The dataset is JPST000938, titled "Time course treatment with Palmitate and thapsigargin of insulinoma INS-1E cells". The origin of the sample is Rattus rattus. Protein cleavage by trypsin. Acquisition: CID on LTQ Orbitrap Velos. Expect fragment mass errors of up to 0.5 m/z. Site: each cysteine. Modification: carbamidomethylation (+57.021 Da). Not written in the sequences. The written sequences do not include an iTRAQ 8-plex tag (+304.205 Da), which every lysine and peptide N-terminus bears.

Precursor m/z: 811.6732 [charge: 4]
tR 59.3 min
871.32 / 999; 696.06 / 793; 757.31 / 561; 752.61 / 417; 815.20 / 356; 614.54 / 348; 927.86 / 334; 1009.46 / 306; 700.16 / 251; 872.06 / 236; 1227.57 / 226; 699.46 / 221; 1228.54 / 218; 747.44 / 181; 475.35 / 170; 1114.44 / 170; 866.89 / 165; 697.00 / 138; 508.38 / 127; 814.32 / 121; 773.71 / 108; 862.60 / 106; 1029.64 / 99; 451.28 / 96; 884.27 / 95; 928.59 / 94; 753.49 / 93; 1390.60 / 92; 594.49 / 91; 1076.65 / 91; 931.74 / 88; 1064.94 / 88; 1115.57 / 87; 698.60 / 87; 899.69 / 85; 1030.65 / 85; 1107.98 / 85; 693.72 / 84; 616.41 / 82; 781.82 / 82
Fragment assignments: 451.28 (y1); 475.35 (b2); 508.38 (y2); 594.49 (y9++); 614.54 (b8++); 696.06 (b9++); 699.46 (y11++); 752.61 (b10++); 757.31 (y12++); 814.32 (y13++); 866.89 (b12++); 871.32 (y14++); 927.86 (y15++); 1009.46 (y16++); 1029.64 (y7); 1107.98 (b17++); 1114.44 (b7); 1115.57 (b7 iso1); 1227.57 (b8); 1228.54 (b8 iso1); 1390.60 (b9)
Interpretation: AVYCNSDIYLLDDPLSAVDAHVGK [99%]
Molecular formula: C130[13C]14H227N35[15N]2O45S
Precursor mass error: -3.3 ppm
Matched intensity: 70%
Cleavages seen: 12 of 23